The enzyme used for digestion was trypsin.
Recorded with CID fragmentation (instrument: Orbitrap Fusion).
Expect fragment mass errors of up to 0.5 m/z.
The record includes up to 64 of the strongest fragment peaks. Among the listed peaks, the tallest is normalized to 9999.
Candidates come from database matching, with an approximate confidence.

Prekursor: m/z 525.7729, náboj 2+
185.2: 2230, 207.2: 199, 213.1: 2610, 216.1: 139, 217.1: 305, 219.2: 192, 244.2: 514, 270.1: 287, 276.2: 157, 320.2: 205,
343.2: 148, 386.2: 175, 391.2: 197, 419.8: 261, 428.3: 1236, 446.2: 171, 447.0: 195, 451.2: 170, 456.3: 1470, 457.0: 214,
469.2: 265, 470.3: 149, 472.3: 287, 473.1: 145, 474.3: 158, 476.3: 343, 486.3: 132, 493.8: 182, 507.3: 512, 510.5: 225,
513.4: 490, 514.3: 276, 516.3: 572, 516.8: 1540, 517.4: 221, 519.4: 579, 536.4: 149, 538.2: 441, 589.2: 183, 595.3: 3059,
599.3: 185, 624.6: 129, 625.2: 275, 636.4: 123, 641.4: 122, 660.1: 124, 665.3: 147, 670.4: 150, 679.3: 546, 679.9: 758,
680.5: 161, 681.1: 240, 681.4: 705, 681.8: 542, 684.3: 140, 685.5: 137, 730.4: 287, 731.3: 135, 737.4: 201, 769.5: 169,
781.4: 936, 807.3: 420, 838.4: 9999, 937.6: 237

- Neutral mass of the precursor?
  It is 1049.531 Da, since (m/z − 1.00728) × 2 gives that value.

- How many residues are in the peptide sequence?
  9 residues long.

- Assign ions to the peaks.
  244.2 → y2+
538.2 → y4+
595.3 → y5+
781.4 → y6+
838.4 → y7+
419.8 → y7++
937.6 → y8+
469.2 → y8++
213.1 → b2+
270.1 → b3+
456.3 → b4+
513.4 → b5+
807.3 → b7+
185.2 → a2+
428.3 → a4+
516.8 → precursor-H2O++

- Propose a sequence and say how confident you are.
  LVGWGFM[+15.9949]PK
Probability: 99%
Other possibilities: -

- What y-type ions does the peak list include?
  y2, y4, y5, y6, y7 and y8.

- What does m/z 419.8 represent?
  Identity of m/z 419.8: y7++ - the last 7 residues (GWGFMPK), charge 2+.